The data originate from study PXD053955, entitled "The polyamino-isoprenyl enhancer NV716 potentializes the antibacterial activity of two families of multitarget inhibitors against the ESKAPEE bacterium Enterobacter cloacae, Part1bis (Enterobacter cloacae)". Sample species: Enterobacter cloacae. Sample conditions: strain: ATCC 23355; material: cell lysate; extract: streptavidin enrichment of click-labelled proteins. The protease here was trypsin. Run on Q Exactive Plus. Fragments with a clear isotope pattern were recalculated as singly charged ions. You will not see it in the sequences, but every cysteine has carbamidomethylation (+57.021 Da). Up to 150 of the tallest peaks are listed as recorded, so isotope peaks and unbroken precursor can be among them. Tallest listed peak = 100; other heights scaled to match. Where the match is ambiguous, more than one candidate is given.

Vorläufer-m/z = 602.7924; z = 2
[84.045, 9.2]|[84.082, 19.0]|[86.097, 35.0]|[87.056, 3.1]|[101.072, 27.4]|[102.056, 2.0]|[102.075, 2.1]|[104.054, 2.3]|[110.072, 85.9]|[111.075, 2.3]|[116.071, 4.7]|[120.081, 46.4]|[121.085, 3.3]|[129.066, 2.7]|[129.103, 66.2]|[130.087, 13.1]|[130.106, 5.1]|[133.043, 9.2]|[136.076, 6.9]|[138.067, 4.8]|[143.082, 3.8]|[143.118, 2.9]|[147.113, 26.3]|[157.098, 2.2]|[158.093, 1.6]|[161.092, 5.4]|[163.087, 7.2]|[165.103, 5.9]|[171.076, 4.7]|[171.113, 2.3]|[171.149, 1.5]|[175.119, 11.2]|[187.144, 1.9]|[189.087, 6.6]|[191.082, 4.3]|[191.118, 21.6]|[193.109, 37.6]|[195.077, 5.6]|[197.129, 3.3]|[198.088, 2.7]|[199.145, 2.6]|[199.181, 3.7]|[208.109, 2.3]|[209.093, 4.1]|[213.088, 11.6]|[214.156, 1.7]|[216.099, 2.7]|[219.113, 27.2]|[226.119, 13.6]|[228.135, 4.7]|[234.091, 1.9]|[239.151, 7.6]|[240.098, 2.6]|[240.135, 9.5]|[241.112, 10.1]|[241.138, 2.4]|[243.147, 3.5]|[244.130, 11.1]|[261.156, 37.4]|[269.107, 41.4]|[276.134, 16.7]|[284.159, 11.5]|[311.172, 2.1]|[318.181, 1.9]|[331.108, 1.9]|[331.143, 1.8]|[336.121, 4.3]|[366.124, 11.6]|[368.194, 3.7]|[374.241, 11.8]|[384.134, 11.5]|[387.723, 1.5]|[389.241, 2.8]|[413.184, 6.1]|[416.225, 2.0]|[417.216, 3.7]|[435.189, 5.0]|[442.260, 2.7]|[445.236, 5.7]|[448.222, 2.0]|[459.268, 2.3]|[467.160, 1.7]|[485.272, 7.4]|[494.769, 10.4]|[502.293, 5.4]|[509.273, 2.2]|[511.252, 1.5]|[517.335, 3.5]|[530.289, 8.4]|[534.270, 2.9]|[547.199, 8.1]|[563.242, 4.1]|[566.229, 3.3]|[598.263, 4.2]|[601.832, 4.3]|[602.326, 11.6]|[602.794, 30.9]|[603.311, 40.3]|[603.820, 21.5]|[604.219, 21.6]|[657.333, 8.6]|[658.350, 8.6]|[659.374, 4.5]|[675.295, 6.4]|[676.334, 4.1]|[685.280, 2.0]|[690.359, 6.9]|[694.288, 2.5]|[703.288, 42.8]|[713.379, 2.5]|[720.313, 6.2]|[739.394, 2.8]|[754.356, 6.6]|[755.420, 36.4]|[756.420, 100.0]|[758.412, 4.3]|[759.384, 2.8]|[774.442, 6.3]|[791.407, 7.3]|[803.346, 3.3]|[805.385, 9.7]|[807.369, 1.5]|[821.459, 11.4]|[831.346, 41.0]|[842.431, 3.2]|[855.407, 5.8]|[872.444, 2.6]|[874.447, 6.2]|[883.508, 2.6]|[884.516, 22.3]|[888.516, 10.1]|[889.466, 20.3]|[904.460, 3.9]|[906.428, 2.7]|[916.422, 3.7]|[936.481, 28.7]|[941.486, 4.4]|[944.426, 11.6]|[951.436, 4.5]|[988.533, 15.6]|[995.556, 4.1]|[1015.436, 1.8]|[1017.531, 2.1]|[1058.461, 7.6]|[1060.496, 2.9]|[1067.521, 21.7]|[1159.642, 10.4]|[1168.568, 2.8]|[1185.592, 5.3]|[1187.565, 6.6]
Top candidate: HMDYGVQINK
Chance of being right: 0.99
Formula: C52H81N15O16S | Monoisotopic mass: 1203.5706 Da | Precursor mass error: -0.3 ppm | Matched intensity: 43% | Cleavages seen: 8 of 9 | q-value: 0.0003 | Observed mass: 1203.570 Da | Order not shown by the fragments: G5-V6
Fragment ions: 84.045 imm Q-NH3 | 84.082 imm K-NH3 | 86.097 imm L/I | 87.056 imm N | 101.072 imm Q | 102.075 imm Q iso1 | 104.054 imm M | 110.072 imm H | 111.075 imm H iso1 | 129.103 y1-H2O | 130.087 y1-NH3 | 130.106 y1-H2O iso1 | 136.076 imm Y | 147.113 y1 | 241.112 a2 | 243.147 y2-H2O | 244.130 y2-NH3 | 261.156 y2 | 269.107 b2 | 336.121 internal DYG | 366.124 b3-H2O | 374.241 y3 | 384.134 b3 | 435.189 internal DYGV | 448.222 internal YGVQ | 467.160 internal MDYG | 485.272 y4-NH3 | 547.199 b4 | 602.794 precursor^2 | 675.295 a6 | 685.280 b6-H2O | 703.288 b6 | 821.459 y7 | 831.346 b7 | 936.481 y8 | 944.426 b8 | 1067.521 y9